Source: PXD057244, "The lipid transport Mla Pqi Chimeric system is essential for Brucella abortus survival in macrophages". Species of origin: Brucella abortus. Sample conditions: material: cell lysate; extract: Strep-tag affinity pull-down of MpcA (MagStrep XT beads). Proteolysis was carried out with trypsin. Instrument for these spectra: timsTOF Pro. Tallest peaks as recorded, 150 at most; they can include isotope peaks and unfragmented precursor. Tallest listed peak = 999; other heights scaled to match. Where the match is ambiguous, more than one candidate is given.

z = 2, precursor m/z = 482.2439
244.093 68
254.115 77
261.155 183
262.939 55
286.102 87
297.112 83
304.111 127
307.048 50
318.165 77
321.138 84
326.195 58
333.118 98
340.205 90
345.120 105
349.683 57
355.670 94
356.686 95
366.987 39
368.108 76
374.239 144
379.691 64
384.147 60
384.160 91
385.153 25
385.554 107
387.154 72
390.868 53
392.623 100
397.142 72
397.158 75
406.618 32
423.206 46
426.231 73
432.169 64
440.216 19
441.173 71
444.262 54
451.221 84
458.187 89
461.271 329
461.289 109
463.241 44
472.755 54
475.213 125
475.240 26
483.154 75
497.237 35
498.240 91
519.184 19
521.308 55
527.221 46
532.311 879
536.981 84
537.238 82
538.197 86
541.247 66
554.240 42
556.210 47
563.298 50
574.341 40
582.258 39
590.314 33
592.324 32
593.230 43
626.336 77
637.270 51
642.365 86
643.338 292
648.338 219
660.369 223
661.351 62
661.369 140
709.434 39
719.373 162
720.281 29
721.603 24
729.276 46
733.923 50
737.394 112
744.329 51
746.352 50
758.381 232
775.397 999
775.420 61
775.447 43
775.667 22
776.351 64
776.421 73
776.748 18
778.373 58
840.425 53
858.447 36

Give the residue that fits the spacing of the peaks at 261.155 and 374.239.
The difference is 113.084, which corresponds to leucine or isoleucine (L/I), residue mass 113.084.

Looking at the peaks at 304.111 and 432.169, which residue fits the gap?
Taking the difference yields 128.058, in agreement with glutamine (Q), residue mass 128.059.

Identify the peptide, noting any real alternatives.
STDQASLGGK (confidence 99%)

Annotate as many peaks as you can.
244.093: internal DQ | 261.155: y3 | 286.102: b3-H2O | 304.111: b3 | 374.239: y4 | 379.691: y8-NH3++ | 432.169: b4 | 461.271: y5 | 532.311: y6 | 642.365: y7-H2O | 643.338: y7-NH3 | 660.369: y7 | 661.369: y7 M+1 | 758.381: y8-NH3 | 775.397: y8 | 858.447: y9-H2O

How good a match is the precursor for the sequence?
Against the calculated m/z of 482.2407, the error is +6.6 ppm.

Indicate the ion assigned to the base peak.
At m/z 775.397: y8, corresponding to the last 8 residues (DQASLGGK), charge 1+.